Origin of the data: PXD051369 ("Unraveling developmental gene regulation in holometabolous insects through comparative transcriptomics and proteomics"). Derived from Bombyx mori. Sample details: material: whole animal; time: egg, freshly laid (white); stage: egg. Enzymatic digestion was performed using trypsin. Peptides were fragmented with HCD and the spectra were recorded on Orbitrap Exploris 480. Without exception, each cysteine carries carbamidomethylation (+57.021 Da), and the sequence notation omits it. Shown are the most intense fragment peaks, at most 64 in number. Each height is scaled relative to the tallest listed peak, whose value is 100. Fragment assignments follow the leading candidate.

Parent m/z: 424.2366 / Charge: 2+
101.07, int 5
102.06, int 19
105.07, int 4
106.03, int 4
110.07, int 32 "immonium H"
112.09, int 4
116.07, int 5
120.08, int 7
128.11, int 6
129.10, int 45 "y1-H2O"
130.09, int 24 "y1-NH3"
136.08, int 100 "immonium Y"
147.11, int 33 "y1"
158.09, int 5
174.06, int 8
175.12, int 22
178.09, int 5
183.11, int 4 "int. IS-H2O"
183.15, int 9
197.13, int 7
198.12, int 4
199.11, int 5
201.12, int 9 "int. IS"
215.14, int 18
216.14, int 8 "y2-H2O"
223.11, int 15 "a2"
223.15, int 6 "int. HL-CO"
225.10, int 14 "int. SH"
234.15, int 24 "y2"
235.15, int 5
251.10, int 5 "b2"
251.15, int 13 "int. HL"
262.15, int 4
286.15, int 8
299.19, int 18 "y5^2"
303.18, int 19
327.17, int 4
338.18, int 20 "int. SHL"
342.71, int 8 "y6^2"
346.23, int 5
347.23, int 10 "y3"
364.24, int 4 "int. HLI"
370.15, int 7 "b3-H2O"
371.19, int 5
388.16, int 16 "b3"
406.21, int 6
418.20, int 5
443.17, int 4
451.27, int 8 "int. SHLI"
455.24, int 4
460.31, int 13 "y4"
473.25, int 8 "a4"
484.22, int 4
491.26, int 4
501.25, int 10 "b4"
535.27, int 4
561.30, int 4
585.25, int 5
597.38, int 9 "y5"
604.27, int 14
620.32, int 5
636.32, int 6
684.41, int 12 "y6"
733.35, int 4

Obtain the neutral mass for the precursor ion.
From (m/z − 1.00728) × 2 we get 846.459 Da.

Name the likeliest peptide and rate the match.
YSHLISK (99%)

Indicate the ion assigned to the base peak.
mz=136.08; ion=immonium Y; description=the immonium ion of tyrosine

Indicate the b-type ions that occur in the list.
b2, b3 and b4.